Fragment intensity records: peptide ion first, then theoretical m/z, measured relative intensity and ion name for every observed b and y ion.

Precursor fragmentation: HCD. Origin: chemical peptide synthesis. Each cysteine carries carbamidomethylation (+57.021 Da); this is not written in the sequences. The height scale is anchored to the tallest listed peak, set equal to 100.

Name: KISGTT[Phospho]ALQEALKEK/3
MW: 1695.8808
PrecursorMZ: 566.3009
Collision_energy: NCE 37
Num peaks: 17
147.113 33 y1
242.186 26 b2
276.155 41 y2
294.689 5 y5^2
386.240 23 b4
404.250 72 y3
423.240 5 y7^2
479.782 5 y8^2
487.287 10 b5
517.334 46 y4
588.372 80 y5
717.414 100 y6
739.339 31 b7
845.473 69 y7
852.423 15 b8
958.557 36 y8
1029.594 10 y9

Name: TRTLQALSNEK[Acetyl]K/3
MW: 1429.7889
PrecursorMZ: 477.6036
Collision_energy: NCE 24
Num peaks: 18
147.113 3 y1
300.677 15 b5^2
317.218 9 y2
324.172 6 y5^2
336.195 20 b6^2
359.204 3 b3
380.714 8 y6^2
392.737 7 b7^2
436.253 5 b8^2
446.261 5 y3
472.288 18 b4
560.304 20 y4
600.346 25 b5
647.336 100 y5
671.383 72 b6
760.420 20 y6
784.468 10 b7
831.457 17 y7

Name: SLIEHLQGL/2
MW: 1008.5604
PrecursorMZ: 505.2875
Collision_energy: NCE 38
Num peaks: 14
132.102 79 y1
189.123 72 y2
201.123 100 b2
314.207 5 b3
317.182 12 y3
430.266 11 y4
443.250 8 b4
567.325 48 y5
580.309 58 b5
693.393 28 b6
696.367 20 y6
809.452 52 y7
821.452 6 b7
878.473 5 b8